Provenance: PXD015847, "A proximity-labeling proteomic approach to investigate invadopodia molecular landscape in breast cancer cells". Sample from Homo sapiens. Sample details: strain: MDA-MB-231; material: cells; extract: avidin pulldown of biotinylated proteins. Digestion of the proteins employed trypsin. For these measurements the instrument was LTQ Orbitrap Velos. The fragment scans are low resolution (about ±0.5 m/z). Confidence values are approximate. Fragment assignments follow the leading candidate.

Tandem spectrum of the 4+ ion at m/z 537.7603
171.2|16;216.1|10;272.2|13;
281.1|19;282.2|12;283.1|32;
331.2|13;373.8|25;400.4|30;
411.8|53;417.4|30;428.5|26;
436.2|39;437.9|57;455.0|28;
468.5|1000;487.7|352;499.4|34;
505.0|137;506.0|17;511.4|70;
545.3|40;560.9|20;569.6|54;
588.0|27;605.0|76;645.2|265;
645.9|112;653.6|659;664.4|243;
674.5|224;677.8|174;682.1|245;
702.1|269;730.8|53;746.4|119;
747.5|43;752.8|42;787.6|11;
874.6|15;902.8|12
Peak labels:
m/z 428.5: y4
m/z 499.4: y5
m/z 411.8: y8^2
m/z 505.0: y10^2
m/z 569.6: y11^2
m/z 605.0: y12^2
m/z 653.6: y13^2
m/z 436.2: y13^3
m/z 702.1: y14^2
m/z 468.5: y14^3
m/z 588.0: y17^3
m/z 674.5: y20^3
m/z 216.1: b2
m/z 746.4: b7
m/z 373.8: b7^2
m/z 645.2: b6 or y19^3
Candidates: {"(cam)-ASGDKETPPAEGEGHEAPIAK": 0.50, "ASGDKE(cam)TPPAEGEGHEAPIAK": 0.10, "ASGD(cam)KETPPAEGEGHEAPIAK": 0.05}
The fragments leave the site open.
Neutral mass: 2147.012 Da